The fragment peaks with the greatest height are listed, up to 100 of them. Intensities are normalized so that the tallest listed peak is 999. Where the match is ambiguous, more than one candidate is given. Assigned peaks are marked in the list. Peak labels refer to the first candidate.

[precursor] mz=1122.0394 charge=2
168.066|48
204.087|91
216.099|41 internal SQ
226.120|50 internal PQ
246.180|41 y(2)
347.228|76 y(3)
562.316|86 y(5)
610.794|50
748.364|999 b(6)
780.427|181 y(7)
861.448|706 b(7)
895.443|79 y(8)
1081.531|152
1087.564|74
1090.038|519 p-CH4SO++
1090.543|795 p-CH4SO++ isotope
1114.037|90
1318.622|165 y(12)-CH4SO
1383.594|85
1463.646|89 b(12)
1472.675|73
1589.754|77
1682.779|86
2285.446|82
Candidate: IYRAEDIPQM(ox)DDAFSQTVK, 0.90
Share of listed intensity explained: 81%; Stretches of unproven order: I1-D6, P8-D11, A13-F14, S15-Q16, V18-K19

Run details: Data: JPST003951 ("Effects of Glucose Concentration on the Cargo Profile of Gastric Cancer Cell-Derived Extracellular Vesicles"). Source species: Mus musculus. Experimental condition: strain: GAN-KP gastric cancer cells; material: extracellular vesicles from conditioned medium. Digestion protease: trypsin. What were the spectra measured on? Q Exactive.